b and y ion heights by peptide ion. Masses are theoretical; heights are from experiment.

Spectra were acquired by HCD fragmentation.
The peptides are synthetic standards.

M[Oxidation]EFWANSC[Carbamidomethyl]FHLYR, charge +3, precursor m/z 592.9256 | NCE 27
175.1190 7 y1
277.0853 39 b2
294.6663 4 y4^2+
338.1823 13 y2
368.2005 3 y5^2+
424.1537 38 b3
448.2158 5 y6^2+
451.2664 14 y3
491.7318 18 y7^2+
548.7533 38 y8^2+
584.2719 94 y9^2+
588.3253 20 y4
610.2330 4 b4
677.3115 100 y10^2+
681.2701 2 b5
735.3937 14 y5
750.8457 76 y11^2+
815.3670 12 y12^2+
895.4243 11 y6
982.4564 14 y7
1096.4993 18 y8
1167.5364 21 y9

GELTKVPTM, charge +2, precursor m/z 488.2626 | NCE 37
150.0583 38 y1
187.0713 51 b2
251.1060 27 y2
300.1554 8 b3
348.1588 100 y3
401.2031 11 b4
447.2272 14 y4
529.2980 3 b5
575.3221 9 y5
628.3665 19 b6
676.3698 12 y6
725.4192 1 b7
789.4539 2 y7

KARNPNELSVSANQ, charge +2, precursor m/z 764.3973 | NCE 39
147.0764 100 y1
200.1394 2 b2
261.1194 88 y2
332.1565 10 y3
356.2405 22 b3
405.7145 45 b7^2+
419.1885 9 y4
462.2565 45 b8^2+
470.2834 35 b4
505.7725 51 b9^2+
555.3067 13 b10^2+
567.3362 4 b5
598.8228 12 b11^2+
681.3791 22 b6
691.3628 4 b13^2+
810.4217 77 b7
923.5057 28 b8
1010.5378 27 b9
1109.6062 18 b10
1196.6382 8 b11
1267.6753 9 b12
1381.7183 9 b13

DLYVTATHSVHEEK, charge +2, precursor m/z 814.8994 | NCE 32
147.1128 6 y1
229.1183 53 b2
276.1554 11 y2
392.1816 75 b3
405.1980 11 y3
433.2118 4 y7^2+
483.7356 4 y8^2+
491.2500 10 b4
519.2542 5 y9^2+
542.2569 33 y4
569.7780 25 y10^2+
592.2977 7 b5
612.8040 5 b11^2+
619.3122 22 y11^2+
641.3253 11 y5
663.3348 3 b6
677.3253 5 b12^2+
700.8439 26 y12^2+
728.3574 30 y6
741.8466 6 b13^2+
757.3859 6 y13^2+
764.3825 3 b7
865.4163 32 y7
901.4414 4 b8
966.4639 38 y8
988.4734 6 b9
1037.5011 41 y9
1087.5419 5 b10
1138.5487 100 y10
1224.6007 7 b11
1237.6172 39 y11
1353.6433 5 b12
1400.6804 12 y12
1482.6859 2 b13

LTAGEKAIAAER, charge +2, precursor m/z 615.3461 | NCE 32
175.1190 30 y1
215.1390 23 b2
304.1616 6 y2
343.1976 7 b4
375.1987 9 y3
379.7296 12 y7^2+
444.2509 10 y8^2+
446.2358 36 y4
472.2402 8 b5
472.7616 30 y9^2+
508.2802 79 y10^2+
558.8040 100 y11^2+
559.3198 78 y5
600.3351 4 b6
630.3569 99 y6
671.3723 13 b7
758.4519 66 y7
784.4564 5 b8
887.4945 20 y8
944.5160 61 y9
1015.5531 83 y10
1116.6007 15 y11

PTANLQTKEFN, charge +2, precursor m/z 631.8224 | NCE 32
133.0608 92 y1
199.1077 99 b2
270.1448 42 b3
280.1292 38 y2
384.1878 82 b4
492.2614 47 b9^2+
497.2718 49 b5
537.2667 55 y4
565.7957 28 b10^2+
625.3304 27 b6
638.3144 100 y5
726.3781 17 b7
766.3730 62 y6
854.4730 19 b8
879.4570 47 y7
983.5156 33 b9
993.5000 38 y8
1064.5371 74 y9
1165.5848 50 y10

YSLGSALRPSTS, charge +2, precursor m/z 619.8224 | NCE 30
106.0499 3 y1
207.0975 6 y2
251.1026 47 b2
294.1296 1 y3
364.1867 2 b3
391.1823 23 y4
409.7220 1 y8^2+
421.2082 5 b4
424.7349 1 b8^2+
494.7747 6 y10^2+
547.2834 21 y5
567.3011 1 b11^2+
579.2773 2 b6
660.3675 26 y6
731.4046 27 y7
818.4366 32 y8
848.4625 17 b8
875.4581 100 y9
988.5422 37 y10
1032.5472 1 b10
1075.5742 19 y11

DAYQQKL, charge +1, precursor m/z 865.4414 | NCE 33
187.0713 16 b2
260.1969 68 y2
350.1347 100 b3
388.2554 44 y3
478.1932 85 b4
516.3140 24 y4
606.2518 52 b5
679.3774 31 y5
734.3468 6 b6
750.4145 18 y6

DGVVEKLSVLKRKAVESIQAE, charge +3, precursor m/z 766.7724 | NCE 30
148.0604 69 y1
173.0557 11 b2
219.0975 100 y2
272.1241 61 b3
347.1561 28 y3
371.1925 14 b4
500.2351 6 b5
628.3301 6 b6
726.9485 14 b13^2+
741.4141 11 b7
762.4670 11 b14^2+
812.0012 19 b15^2+
828.4462 6 b8
835.9936 6 y15^2+
876.5225 24 b16^2+
900.0411 8 y16^2+
920.0386 31 b17^2+
964.5624 18 y17^2+
976.5806 71 b18^2+
1014.0966 26 y18^2+
1040.5986 81 b10
1076.1284 22 b20^2+